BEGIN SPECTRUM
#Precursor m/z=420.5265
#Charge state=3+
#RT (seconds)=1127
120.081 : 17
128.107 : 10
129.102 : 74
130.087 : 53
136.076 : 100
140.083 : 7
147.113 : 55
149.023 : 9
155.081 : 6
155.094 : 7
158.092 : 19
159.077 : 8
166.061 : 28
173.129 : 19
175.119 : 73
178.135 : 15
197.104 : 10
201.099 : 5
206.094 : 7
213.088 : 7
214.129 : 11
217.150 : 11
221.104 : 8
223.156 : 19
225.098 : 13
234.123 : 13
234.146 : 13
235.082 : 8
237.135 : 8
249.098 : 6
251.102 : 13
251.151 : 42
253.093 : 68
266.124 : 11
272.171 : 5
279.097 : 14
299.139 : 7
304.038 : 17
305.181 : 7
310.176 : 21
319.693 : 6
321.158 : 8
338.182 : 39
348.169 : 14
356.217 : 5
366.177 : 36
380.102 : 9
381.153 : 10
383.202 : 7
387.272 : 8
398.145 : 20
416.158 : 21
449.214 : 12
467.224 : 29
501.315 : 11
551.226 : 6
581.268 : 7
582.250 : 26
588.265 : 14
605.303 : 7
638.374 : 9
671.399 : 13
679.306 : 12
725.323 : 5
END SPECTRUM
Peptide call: LDHQSPDEYR
Estimated probability: 95%
Mods: none
Theoretical neutral mass: 1258.5578 Da
Share of listed intensity explained: 33%
Backbone bonds with an ion: 6 of 9
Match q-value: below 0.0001
Source protein: Xaa-Pro dipeptidase (pepQ, B4EWE3)
Species: Proteus mirabilis
Neutral mass: 1258.558 Da
Identified fragments: 136.076 -> imm(Y) | 158.092 -> y1-NH3+ | 175.119 -> y1+ | 321.158 -> y2-NH3+ | 338.182 -> y2+ | 348.169 -> b3-H2O+ | 366.177 -> b3+ | 381.153 -> internal DHQ | 449.214 -> y3-H2O+ | 467.224 -> y3+ | 581.268 -> b5+ | 582.250 -> y4+ | 679.306 -> y5+

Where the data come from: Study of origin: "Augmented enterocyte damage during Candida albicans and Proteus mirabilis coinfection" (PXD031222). The study covers Candida albicans and Proteus mirabilis HI4320. Recorded for this sample: strain: HI4320; medium: KBM cell culture medium; treatment: none (unconditioned medium); time: 5 h. enzyme=trypsin. Instrument | Q Exactive HF.